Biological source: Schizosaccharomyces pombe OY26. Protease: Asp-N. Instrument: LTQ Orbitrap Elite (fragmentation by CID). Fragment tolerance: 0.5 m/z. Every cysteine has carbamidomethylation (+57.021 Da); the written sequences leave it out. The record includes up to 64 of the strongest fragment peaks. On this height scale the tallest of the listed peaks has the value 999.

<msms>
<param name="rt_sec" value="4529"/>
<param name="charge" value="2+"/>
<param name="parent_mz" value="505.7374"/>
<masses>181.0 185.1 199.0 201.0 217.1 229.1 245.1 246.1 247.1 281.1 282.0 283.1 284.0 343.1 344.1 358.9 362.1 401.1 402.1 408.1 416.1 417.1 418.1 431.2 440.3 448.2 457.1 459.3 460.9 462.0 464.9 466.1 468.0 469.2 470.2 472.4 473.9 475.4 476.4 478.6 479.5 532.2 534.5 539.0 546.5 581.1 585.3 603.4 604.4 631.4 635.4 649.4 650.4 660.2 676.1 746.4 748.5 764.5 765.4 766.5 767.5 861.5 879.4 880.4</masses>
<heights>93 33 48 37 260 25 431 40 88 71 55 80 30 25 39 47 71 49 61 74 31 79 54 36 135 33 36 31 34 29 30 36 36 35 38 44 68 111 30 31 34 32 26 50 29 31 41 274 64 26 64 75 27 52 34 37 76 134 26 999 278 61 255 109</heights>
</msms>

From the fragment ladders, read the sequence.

The precursor at m/z 505.7374 with charge 2+ has a neutral mass of 1009.460 Da.

y series from the C-terminal end, starting value H2O + H+ (19.018):
y2 247.1: +228.1 = a mass that would fit D + L/I, or E + V, or M + P, or N + N
y3 362.1: +115.0 = D
y4 475.4: +113.3 = L/I
y5 603.4: +128.0 = K/Q
y6 766.5: +163.1 = Y
Going from the last y ion to the whole peptide (MH+): 244.0 = a mass that would fit D + E, or F + P, or L/I + M, or M(+15.99) + P

With a proton (1.007) as the starting point, the b ladder from the N-terminus reads:
b2 245.1: +244.1 = a mass that would fit D + E, or F + P, or L/I + M, or M(+15.99) + P
b3 408.1: +163.0 = Y
b5 649.4: +241.3 = a mass that would fit K/Q + L/I
b6 764.5: +115.1 = D
b7 879.4: +114.9 = D
Subtracting water and the last b ion from MH+: 113.1 = L/I

Combined: (244.1 Da)Y(K/Q)LDDL. These steps give only the mass of each gap. Mass does not tell L from I, so L stands for either.

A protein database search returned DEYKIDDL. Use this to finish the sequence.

244.1 Da is DE, whose residues add up to 244.070.
Its calculated mass is 1009.460 Da, and the precursor gives 1009.460.

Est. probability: 0.99
Fragment matches: 217.1 -> a2; 245.1 -> b2; 247.1 -> y2; 362.1 -> y3; 408.1 -> b3; 440.3 -> b7++; 475.4 -> y4; 476.4 -> y4 iso1; 585.3 -> y5-H2O; 603.4 -> y5; 604.4 -> y5 iso1; 631.4 -> b5-H2O; 649.4 -> b5; 650.4 -> b5 iso1; 746.4 -> b6-H2O; 748.5 -> y6-H2O; 764.5 -> b6; 765.4 -> b6 iso1; 766.5 -> y6; 767.5 -> y6 iso1; 861.5 -> b7-H2O; 879.4 -> b7; 880.4 -> b7 iso1